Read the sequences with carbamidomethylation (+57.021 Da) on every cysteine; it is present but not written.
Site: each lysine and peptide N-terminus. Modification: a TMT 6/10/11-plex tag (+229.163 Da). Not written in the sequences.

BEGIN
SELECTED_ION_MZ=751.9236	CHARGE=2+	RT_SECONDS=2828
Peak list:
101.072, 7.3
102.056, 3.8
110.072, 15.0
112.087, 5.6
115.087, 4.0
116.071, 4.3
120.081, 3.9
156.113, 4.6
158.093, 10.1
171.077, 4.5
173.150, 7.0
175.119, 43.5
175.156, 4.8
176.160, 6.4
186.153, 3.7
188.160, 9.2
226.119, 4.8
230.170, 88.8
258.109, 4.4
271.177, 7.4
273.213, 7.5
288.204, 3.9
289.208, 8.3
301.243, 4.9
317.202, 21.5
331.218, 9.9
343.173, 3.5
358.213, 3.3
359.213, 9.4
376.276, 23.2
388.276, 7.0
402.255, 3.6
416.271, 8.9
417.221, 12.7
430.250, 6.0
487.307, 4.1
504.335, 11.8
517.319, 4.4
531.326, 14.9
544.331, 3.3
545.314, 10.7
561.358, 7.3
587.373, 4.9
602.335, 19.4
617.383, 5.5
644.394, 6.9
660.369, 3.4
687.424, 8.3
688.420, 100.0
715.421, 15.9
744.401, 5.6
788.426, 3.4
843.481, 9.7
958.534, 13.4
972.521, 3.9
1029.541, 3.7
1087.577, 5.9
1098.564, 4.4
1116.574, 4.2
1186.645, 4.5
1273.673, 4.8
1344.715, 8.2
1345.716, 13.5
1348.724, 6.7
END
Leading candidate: SVEGLQEGSVLR - almost certain, 99%
Modified residues: only the fixed ones; Precursor mass error: +1.6 ppm; Bonds covered: 11 of 11
Labelled peaks: tag ion 230.170, y1+ 175.119, b1+ 317.202, b4+ 602.335, b5+ 715.421, y5+ 531.326, y9+ 958.534, b3+ 545.314, y1-NH3+ 158.093, b6+ 843.481, b2+ 416.271, a1+ 289.208, a5+ 687.424, y2-NH3+ 271.177, immonium Q 101.072, a2+ 388.276, y10+ 1087.577, immonium R-NH3 112.087, y11+ 1186.645, a3+ 517.319, b9-H2O+ 1098.564, b9+ 1116.574, b7+ 972.521, y2+ 288.204, immonium E 102.056, b8+ 1029.541, y7+ 788.426, y6+ 660.369

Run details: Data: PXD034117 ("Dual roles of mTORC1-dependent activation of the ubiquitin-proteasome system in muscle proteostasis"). Sample organism: Mus musculus. Conditions of this sample: material: skeletal muscle. Digestion protease: trypsin. Recorded on Q Exactive HF.